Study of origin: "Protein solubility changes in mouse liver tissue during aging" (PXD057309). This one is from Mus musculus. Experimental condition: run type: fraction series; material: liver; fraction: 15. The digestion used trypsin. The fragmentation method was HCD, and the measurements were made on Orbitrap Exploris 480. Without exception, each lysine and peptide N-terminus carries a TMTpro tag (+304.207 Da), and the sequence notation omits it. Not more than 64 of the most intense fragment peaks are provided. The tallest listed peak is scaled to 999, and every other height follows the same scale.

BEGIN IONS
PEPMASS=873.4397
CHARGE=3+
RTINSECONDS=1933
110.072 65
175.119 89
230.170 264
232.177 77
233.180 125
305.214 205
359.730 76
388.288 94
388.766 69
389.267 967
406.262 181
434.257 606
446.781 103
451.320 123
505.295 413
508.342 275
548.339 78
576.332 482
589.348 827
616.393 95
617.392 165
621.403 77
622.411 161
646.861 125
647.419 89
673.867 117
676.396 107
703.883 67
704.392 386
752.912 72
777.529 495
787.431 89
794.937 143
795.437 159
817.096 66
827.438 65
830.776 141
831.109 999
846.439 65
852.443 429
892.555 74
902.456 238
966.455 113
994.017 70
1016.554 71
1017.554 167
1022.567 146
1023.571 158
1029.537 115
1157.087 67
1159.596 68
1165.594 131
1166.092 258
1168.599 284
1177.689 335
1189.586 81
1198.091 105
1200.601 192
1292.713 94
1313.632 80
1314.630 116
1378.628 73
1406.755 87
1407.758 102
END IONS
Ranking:
1. EAAQM[Oxidation]DM[Oxidation]VNDGVEDLRGK (prob. 0.99)
Calculated mass: 2617.2973 Da
Precursor error: -0.0 ppm
Intensity explained: 53%
Cleavages seen: 12 of 17
Matched peaks: tag ion (305.214) | y4++ (389.267) | a1 (406.262) | b1 (434.257) | y5++ (446.781) | y1 (451.320) | b2 (505.295) | y2 (508.342) | a3 (548.339) | b3 (576.332) | y8++ (589.348) | y9++ (646.861) | y3-NH3 (647.419) | a4 (676.396) | y10++ (703.883) | b4 (704.392) | y4 (777.529) | b5-CH4SO (787.431) | y5 (892.555) | b6-CH4SO (902.456) | b6 (966.455) | y8 (1177.689) | y9 (1292.713) | y10 (1406.755) | y10 isotope (1407.758)